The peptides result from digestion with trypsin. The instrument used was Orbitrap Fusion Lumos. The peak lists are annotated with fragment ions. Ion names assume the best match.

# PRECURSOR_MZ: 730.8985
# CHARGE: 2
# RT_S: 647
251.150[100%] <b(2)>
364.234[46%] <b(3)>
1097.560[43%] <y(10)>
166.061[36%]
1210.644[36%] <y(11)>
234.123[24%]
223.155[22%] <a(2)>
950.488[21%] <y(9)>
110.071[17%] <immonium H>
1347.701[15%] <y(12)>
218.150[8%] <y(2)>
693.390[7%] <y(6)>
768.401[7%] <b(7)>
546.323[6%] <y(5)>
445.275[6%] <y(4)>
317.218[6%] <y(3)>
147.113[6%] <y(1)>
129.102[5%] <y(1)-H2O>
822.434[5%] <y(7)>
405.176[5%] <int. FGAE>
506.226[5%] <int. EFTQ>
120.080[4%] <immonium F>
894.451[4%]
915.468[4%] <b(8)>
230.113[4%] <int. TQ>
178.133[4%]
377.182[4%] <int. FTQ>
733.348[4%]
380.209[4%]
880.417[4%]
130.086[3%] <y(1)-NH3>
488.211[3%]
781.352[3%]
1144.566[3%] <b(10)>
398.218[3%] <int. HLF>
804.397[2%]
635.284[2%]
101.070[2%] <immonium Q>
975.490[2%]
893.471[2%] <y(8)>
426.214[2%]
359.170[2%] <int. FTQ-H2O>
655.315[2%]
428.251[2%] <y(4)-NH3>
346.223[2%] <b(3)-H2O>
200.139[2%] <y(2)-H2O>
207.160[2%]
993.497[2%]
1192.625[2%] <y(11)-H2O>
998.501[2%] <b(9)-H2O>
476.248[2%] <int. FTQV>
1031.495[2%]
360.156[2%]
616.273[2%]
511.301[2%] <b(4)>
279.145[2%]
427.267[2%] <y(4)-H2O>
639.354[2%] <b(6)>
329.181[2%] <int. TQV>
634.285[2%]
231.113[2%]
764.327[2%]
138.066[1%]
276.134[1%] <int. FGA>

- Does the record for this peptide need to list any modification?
  Modifications to report: none.

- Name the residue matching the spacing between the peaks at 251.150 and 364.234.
  Observed difference: 113.084. Matching residue: leucine or isoleucine (L/I). Residue mass: 113.084.

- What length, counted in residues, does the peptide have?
  Number of residues: 13.

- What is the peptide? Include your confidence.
  1. IHLFGAEFTQVAK, probability 99%

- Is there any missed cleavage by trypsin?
  No missed cleavages.

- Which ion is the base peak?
  The peak at m/z 251.150 is b(2): the first 2 residues (IH), charge 1+.